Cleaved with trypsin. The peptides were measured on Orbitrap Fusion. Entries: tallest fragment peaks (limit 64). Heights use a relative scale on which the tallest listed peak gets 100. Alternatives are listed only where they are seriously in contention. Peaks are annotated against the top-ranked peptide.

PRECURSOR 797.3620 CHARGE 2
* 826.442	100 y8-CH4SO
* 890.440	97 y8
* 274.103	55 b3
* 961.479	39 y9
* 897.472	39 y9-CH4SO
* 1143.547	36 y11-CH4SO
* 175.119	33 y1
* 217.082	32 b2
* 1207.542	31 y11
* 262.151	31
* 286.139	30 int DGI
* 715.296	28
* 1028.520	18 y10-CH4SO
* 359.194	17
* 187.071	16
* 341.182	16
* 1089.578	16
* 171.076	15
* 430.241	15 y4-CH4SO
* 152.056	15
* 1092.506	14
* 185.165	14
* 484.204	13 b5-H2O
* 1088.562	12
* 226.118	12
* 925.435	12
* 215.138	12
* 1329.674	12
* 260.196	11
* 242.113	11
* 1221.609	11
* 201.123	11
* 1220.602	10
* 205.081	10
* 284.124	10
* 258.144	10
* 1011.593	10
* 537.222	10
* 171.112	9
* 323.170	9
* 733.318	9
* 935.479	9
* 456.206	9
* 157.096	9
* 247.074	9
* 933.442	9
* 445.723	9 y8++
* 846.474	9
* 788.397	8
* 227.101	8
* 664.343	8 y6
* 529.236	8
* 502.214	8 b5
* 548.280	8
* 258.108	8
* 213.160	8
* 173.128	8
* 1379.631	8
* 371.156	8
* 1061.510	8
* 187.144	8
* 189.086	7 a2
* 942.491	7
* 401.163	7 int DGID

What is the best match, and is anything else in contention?
TDGIDMAPEAVM(ox)ATR
Probability: 99%

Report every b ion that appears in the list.
b2, b3 and b5.

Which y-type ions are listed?
y1, y6, y8, y9 and y11.